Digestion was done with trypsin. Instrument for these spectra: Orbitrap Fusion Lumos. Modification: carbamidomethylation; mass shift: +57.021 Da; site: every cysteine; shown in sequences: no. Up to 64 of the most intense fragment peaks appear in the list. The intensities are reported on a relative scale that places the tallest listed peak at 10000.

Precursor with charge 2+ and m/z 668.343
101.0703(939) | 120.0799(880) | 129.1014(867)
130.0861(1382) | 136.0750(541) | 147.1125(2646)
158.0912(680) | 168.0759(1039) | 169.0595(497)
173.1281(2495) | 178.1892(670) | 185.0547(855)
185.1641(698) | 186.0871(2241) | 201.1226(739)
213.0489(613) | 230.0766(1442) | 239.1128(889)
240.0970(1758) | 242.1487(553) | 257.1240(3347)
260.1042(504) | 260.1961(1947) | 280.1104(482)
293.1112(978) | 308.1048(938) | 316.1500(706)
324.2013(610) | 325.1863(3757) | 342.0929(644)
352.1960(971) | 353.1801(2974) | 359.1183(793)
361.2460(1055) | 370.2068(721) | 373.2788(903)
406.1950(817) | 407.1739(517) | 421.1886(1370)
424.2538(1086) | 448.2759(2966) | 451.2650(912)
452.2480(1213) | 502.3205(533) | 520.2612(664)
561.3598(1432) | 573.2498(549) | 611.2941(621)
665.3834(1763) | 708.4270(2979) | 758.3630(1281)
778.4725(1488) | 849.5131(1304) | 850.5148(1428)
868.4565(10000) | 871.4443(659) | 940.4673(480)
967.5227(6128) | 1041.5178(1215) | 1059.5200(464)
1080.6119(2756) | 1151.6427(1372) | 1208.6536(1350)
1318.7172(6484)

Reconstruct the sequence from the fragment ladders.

The precursor m/z of 668.343 at charge 2+ translates to a neutral mass of 1334.671 Da.

The y ions, taken from the C-terminus, build up from water plus a proton (19.018):
y1 147.1125: +128.0947 = K
y2 260.1961: +113.0836 = L/I
y3 373.2788: +113.0827 = L/I
y4 502.3205: +129.0417 = E
y5 665.3834: +163.0629 = Y
y6 778.4725: +113.0891 = L/I
y7 849.5131: +71.0406 = A
Last y -> MH+ (whole peptide): 486.17 = a gap, not read here

With a proton (1.007) as the starting point, the b ladder from the N-terminus reads:
b2 230.0766: +229.0693 = a gap that could be D + N
b3 359.1183: +129.0417 = E

Joining the ladders at b 359.1183 and y 849.5131: 128.05 = Q

The steps fix [229.0693]EQALYELLK, where a mass stands for residues that they leave open. Leu and Ile weigh the same, so both are written L.

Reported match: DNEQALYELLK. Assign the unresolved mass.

- DN: calculated 229.070, observed 229.0693
The whole peptide comes to 1334.672 Da, against 1334.671 measured.

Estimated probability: 99%
Assignments:
imm. Q 101.0703
y1-H2O 129.1014
y1-NH3 130.0861
imm. Y 136.0750
y1 147.1125
b2-NH3 213.0489
b2 230.0766
y2 260.1961
b3-NH3 342.0929
b3 359.1183
y3 373.2788
y4 502.3205
y5 665.3834
y6 778.4725
y7 849.5131